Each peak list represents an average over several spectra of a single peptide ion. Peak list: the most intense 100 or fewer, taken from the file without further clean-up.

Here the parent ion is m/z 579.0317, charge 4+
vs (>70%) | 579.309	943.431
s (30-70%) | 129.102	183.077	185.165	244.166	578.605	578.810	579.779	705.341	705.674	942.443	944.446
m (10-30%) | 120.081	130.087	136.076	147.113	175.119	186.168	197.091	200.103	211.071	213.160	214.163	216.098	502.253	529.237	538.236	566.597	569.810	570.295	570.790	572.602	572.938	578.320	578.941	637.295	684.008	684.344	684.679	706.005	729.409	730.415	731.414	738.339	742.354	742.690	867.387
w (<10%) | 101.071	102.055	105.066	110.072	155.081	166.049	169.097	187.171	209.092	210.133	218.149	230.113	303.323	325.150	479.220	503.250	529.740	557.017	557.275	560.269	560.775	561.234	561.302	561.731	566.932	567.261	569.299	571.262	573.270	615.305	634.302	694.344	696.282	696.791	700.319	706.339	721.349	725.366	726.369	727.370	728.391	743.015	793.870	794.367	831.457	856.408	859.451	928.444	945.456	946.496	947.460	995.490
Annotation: y1 at 147.11, y2 at 218.15, y6 at 694.34, y9 at 995.49, y11^2 at 615.31, y16^3 at 634.30, y19^3 at 705.34, b2 at 200.10, y1-18 at 129.10, y1-17 at 130.09, y16-17^2 at 942.44, b2-17 at 183.08, imm(Q) at 101.07, imm(H) at 110.07, imm(Y) at 136.08, y19^3 13C at 705.67, y19^3 13C2 at 706.01, y19^3 13C3 at 706.34
Plausible peptides:
* AQGGVM[Oxidation]C[Carbamidomethyl]HVKPHGMLYNQAAK, probability 0.85
* other, probability 0.15
Mods: oxidation on M6 and carbamidomethylation on C7; Molecular formula: C98H157N31O28S3; Matched intensity: 20%; Cleavages seen: 7 of 20; Order not fixed by the main ion series: A1-Q2, G3-V5, M6-K10, P11-H12, G13-L15, Y16-A19

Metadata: Source species: Escherichia coli. Ions fragmented via HCD.